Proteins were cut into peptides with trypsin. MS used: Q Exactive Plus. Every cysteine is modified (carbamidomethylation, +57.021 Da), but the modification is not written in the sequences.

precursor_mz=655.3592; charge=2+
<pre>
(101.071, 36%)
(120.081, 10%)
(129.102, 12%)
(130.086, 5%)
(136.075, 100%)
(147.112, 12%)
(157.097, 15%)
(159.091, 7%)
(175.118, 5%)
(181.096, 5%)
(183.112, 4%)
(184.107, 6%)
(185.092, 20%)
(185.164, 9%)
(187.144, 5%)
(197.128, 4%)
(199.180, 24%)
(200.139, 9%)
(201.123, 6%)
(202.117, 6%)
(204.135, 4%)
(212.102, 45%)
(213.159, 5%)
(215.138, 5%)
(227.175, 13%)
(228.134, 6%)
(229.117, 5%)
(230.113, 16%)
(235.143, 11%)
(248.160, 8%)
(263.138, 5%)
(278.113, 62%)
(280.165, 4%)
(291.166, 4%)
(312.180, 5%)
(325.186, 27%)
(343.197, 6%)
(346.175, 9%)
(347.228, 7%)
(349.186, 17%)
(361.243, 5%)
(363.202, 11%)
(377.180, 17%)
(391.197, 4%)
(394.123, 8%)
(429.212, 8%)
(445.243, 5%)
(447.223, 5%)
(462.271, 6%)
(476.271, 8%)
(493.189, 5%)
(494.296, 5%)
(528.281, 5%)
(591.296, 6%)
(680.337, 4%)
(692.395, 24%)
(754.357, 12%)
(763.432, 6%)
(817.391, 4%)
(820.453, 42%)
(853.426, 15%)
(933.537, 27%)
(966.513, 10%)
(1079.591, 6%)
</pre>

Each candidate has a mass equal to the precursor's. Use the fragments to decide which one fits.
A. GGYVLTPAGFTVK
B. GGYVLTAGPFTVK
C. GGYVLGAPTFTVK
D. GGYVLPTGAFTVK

Candidate C. The b and y ion matches total 7 for A, 7 for B, 9 for C and 7 for D.

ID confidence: very strong
Fragment matches: 136.08: imm(Y) | 278.11: b(3) | 820.45: y(8) | 933.54: y(9) | 692.40: y(6) | 349.19: a(4) | 377.18: b(4) | 147.11: y(1) | 129.10: y(1)-H2O | 120.08: imm(F) | 346.18: int(PTF) | 347.23: y(3) | 763.43: y(7) | 130.09: y(1)-NH3 | 447.22: int(PTFT) | 494.30: y(4)